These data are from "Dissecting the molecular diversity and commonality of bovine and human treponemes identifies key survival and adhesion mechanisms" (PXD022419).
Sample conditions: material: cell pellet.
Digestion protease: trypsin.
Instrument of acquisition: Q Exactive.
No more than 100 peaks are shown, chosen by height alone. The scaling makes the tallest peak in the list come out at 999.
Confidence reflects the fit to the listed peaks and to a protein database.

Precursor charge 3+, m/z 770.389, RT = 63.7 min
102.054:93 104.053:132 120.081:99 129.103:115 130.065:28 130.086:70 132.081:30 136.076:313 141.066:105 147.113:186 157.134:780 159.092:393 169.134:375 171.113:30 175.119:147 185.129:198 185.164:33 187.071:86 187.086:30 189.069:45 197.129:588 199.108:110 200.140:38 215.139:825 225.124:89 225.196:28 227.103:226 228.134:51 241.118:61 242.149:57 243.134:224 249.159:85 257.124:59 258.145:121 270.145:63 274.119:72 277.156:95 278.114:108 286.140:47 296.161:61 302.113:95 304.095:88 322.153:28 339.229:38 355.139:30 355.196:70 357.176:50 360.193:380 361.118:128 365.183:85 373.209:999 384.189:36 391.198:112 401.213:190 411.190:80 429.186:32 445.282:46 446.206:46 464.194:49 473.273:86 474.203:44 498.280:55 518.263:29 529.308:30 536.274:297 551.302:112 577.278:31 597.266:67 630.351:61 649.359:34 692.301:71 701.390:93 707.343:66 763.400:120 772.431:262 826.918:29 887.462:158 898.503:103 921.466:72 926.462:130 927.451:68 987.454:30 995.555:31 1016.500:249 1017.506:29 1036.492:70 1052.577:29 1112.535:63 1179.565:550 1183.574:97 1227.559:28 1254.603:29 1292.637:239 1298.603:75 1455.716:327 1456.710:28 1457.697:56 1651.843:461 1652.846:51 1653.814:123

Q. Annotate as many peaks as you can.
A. [(175.119, "y1 +R"), (401.213, "y3 +PE"), (529.308, "y4 +K"), (630.351, "y5 +T"), (701.390, "y6 +A"), (772.431, "y7 +A"), (887.462, "y8 +D"), (1016.500, "y9 +E"), (1179.565, "y10 +Y"), (1292.637, "y11 +L"), (1455.716, "y12 +Y"), (1651.843, "y14 +PV"), (185.129, "b2 +AI"), (242.149, "b3 +G"), (357.176, "b4 +D"), (384.189, "y3-NH3"), (157.134, "a2"), (286.140, "IGD internal"), (304.095, "GDM internal"), (355.196, "KPE internal"), (360.193, "PVY internal"), (361.118, "GDMG internal"), (473.273, "IPVY internal"), (102.054, "immonium E"), (104.053, "immonium M"), (136.076, "immonium Y"), (1017.506, "y9 13C"), (1456.710, "y12 13C"), (1652.846, "y14 13C")]

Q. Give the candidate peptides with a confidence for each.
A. AIGDMGIPVYLYEDAATKPER (99%)
Probable second peptide in the scan: ELADWYNLYPEK, 2+, precursor 770.87. Ions: y1 147.113, b2 243.134, y3 373.209, y4 536.274, y5 649.359, y6 763.400, y7 926.462, y8 1112.535, y10 1298.603